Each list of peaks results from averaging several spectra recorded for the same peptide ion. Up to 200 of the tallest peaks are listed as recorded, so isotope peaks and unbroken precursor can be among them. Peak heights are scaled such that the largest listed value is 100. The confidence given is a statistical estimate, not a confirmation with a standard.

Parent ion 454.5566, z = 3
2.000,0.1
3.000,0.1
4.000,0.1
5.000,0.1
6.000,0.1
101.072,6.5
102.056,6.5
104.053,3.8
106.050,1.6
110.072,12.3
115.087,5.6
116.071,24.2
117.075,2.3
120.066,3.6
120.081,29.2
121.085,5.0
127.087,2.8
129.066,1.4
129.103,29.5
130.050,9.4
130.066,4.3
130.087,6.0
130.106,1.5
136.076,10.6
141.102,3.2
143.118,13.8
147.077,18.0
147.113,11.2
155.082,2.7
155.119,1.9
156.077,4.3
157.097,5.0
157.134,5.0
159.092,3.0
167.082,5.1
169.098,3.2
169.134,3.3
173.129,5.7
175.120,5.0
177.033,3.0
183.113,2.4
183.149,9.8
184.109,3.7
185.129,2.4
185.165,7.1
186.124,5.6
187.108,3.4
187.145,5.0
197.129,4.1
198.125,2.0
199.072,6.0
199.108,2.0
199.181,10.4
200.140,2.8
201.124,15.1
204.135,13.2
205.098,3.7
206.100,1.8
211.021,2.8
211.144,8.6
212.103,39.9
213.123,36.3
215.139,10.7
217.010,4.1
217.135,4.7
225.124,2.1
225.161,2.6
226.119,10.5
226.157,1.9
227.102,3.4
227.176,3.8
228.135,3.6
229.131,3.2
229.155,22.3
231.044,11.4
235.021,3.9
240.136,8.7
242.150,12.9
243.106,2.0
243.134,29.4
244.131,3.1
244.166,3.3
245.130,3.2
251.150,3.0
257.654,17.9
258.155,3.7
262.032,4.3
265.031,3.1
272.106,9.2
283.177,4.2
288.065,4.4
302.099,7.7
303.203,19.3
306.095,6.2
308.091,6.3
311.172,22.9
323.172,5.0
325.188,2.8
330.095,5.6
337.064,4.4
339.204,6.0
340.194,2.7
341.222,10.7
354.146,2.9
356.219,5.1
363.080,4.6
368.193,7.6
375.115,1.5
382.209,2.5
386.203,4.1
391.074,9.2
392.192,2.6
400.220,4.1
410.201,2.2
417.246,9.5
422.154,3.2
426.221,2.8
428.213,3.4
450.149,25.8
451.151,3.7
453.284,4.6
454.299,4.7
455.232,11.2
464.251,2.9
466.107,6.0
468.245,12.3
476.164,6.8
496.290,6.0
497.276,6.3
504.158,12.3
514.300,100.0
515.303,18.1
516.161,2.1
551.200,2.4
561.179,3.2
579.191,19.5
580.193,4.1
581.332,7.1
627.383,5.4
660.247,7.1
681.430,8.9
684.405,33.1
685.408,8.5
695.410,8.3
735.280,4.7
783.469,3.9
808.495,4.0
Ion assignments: 129.103 y(1)-H2O, 130.087 y(1)-NH3, 147.113 y(1), 186.124 y(2)-H2O, 187.108 y(2)-NH3, 204.135 y(2), 257.654 y(5)++, 258.155 y(5)++ 13C, 303.203 y(3), 311.172 int PNV, 325.188 int LPN, 368.193 int PNVG, 382.209 int GLPN, 400.220 y(4)-NH3, 417.246 y(4), 466.107 b(2), 497.276 y(5)-NH3, 514.300 y(5), 515.303 y(5) 13C, 551.200 a(3), 561.179 b(3)-H2O, 579.191 b(3), 580.193 b(3) 13C, 627.383 y(6), 660.247 b(4)-H2O, 684.405 y(7), 685.408 y(7) 13C, 735.280 b(5), 783.469 y(8)
Suggested sequence: C(+305.07)GIVGLPNVGK
Match confidence: near certain, 99%
Alternatives: nothing close
Molecular formula: C56H96N16O19S2
Calculated mass: 1360.6479 Da
Explained intensity: 33%
Cleavages seen: 9 of 10

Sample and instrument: The sample was obtained from Escherichia coli. The fragmentation method was HCD.